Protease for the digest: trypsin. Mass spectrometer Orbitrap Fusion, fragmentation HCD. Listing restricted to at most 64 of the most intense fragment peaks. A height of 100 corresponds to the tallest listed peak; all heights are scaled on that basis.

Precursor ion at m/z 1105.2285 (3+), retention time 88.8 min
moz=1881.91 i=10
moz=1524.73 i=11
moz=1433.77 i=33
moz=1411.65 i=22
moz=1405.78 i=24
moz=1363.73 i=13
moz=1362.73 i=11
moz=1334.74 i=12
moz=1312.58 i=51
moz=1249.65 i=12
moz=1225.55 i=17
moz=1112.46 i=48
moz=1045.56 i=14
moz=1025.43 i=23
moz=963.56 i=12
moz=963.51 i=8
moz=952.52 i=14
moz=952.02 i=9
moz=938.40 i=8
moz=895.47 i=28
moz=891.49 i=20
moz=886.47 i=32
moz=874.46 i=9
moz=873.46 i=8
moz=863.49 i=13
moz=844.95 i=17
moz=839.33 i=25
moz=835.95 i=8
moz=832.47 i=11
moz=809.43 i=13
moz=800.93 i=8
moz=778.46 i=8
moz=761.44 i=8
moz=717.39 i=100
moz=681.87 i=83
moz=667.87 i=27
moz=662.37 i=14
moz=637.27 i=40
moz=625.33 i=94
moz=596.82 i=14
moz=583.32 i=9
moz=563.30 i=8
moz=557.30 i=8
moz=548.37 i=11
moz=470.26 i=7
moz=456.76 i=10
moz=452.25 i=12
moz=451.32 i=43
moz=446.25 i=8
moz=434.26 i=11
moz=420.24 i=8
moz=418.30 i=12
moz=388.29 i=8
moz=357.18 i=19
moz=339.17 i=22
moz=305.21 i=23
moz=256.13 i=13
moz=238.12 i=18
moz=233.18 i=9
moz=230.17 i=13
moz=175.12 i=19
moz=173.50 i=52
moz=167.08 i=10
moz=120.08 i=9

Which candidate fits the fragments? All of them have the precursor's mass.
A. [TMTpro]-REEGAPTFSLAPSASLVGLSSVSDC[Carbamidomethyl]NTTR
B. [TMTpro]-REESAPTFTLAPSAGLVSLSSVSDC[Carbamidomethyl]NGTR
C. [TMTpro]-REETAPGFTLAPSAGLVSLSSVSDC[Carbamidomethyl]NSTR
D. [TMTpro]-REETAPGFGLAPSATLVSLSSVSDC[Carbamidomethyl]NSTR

Choice D, [TMTpro]-REETAPGFGLAPSATLVSLSSVSDC[Carbamidomethyl]NSTR. Totals of matched b and y ions: 3 for A, 1 for B, 16 for C and 24 for D.

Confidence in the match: almost certain, 98%
Labelled peaks: 175.12 y1; 637.27 y5; 839.33 y7; 938.40 y8; 1025.43 y9; 1112.46 y10; 1225.55 y11; 1312.58 y12; 1411.65 y13; 1524.73 y14; 891.49 b5; 446.25 b5++; 1045.56 b7; 596.82 b8++; 1249.65 b9; 625.33 b9++; 1362.73 b10; 681.87 b10++; 1433.77 b11; 717.39 b11++; 809.43 b13++; 844.95 b14++; 895.47 b15++; 952.02 b16++; 874.46 b5-NH3; 835.95 b14-H2O++; 886.47 b15-H2O++; 863.49 a5; 1334.74 a10; 1405.78 a11; 238.12 int(APS-H2O); 256.13 int(APS); 357.18 int(PSAT); 470.26 int(PSATL); 120.08 immonium F; 305.21 whole tag; 952.52 b16++ isotope; 1363.73 b10 isotope